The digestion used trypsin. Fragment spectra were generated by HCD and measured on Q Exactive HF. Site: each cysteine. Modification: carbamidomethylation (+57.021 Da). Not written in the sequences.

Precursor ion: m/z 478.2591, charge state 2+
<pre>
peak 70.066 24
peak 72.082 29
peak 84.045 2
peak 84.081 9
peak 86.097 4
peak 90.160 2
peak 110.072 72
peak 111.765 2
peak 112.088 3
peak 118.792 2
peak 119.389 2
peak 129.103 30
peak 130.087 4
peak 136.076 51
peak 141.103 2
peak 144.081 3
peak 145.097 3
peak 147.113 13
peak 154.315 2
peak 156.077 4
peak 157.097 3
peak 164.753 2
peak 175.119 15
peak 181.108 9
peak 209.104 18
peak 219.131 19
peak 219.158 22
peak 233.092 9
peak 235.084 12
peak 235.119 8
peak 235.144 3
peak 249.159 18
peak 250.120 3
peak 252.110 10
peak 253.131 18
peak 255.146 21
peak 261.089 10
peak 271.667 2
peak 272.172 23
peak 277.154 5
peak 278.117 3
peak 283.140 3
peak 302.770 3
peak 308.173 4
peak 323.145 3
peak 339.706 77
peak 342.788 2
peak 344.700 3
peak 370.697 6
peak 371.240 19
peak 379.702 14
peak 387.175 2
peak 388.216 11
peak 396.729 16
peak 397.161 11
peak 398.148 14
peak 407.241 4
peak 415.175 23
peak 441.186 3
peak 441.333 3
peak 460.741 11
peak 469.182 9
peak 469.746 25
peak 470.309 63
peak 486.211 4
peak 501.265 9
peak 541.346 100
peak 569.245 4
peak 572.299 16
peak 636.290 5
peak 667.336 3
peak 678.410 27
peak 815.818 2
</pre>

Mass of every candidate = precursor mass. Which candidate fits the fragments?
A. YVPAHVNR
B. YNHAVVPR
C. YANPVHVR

B fits best.

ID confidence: 99%
Labelled peaks:
541.35,y5
339.71,y6^2
110.07,immonium H
470.31,y4
136.08,immonium Y
72.08,immonium V
678.41,y6
469.75,precursor-NH3^2
70.07,immonium P
415.18,b3
272.17,y2
255.15,y2-NH3
371.24,y3
209.10,internal HA
396.73,y7^2
175.12,y1
398.15,b3-NH3
388.22,y7-NH3^2
397.16,b3-H2O
261.09,b2-NH3
252.11,internal NH
469.18,b4-NH3
181.11,internal HA-CO
407.24,internal HAVV
308.17,internal HAV
486.21,b4
112.09,immonium R-NH3
278.12,b2
323.15,internal NHA
250.12,a2
387.18,a3